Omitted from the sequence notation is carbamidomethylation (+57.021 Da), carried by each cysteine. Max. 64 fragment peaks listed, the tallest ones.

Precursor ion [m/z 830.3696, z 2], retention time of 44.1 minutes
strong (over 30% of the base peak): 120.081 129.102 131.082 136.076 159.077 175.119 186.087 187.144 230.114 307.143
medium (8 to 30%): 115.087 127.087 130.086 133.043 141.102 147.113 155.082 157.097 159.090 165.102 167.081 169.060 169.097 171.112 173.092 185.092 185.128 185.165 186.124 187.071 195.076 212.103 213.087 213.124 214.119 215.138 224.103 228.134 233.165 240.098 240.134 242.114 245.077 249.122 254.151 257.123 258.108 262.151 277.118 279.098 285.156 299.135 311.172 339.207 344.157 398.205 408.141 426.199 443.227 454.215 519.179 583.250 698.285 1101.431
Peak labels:
| m/z | ion |
|---|---|
| 147.113 | y1 +K |
| 307.143 | y2 +C |
| 454.215 | y3 +F |
| 583.250 | y4 +E |
| 698.285 | y5 +D |
| 159.077 | b2 +SA |
| 230.114 | b3 +A |
| 344.157 | b4 +N |
| 443.227 | b5 +V |
| 129.102 | y1-18 |
| 130.086 | y1-17 |
| 1101.431 | y8-17 |
| 212.103 | b3-18 |
| 426.199 | b5-17 |
| 131.082 | a2 |
| 186.087 | int AN |
| 186.124 | int NV-28 |
| 214.119 | int NV |
| 228.134 | int VQ |
| 240.098 | int QE-18 |
| 245.077 | int DE |
| 249.122 | int EF-28 |
| 257.123 | int AAN |
| 258.108 | int QE |
| 277.118 | int EF |
| 279.098 | int YD |
| 285.156 | int ANV |
| 408.141 | int EYD |
| 120.081 | imm. F |
| 133.043 | imm. C(cam) |
| 136.076 | imm. Y |
Match: SAANVVQEYDEFCK, firm, 99%
Molecular formula: C71H106N18O26S
Error: +0.0 ppm
Intensity explained: 64%
Cleavages seen: 9 of 13
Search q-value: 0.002
Order not fixed by the main ion series: S1-A2, V6-Y9

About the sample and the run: The proteins had been digested by trypsin. For these spectra the fragmentation method was HCD.